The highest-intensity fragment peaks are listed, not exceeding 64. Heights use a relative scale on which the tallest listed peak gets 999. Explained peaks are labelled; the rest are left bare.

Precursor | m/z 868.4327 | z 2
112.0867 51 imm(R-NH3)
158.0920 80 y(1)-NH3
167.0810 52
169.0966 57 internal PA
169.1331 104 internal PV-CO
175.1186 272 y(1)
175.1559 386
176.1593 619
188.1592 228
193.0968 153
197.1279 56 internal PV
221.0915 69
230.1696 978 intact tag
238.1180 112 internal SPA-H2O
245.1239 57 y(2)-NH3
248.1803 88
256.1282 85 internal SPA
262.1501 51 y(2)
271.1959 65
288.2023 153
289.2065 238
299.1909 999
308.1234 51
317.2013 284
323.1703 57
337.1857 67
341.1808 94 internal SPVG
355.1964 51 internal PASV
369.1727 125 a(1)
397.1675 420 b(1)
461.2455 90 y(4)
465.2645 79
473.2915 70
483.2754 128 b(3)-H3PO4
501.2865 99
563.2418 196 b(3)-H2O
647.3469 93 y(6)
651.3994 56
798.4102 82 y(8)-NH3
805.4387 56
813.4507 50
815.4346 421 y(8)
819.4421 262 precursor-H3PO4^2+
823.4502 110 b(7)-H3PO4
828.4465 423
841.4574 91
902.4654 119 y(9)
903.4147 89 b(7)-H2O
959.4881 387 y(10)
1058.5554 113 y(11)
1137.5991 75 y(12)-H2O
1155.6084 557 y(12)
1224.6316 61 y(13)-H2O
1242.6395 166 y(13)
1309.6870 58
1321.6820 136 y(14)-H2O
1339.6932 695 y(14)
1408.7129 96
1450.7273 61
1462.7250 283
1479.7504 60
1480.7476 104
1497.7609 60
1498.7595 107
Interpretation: (+229.16)-S(+79.97)PSPVGSPASVAQSR [secure]
Formula: C67[13C]4H120N20[15N]O27P; Calculated mass: 1734.8505 Da; Backbone bonds with an ion: 11 of 14; From protein: AT-rich interactive domain-containing protein 1A (ARID1A, O14497); Measured neutral mass: 1734.851 Da; Specificity: one end was not made by the enzyme; Residues whose order the peaks leave open: P8-A9, S10-V11, A12-Q13

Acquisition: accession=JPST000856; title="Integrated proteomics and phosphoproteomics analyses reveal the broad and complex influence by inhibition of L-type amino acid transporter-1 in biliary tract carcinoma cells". Source species: Homo sapiens. The sample: strain: KKU-213; material: biliary tract cancer cells; extract: IMAC phosphopeptide enrichment. The proteins were cleaved with trypsin. Run on Q Exactive.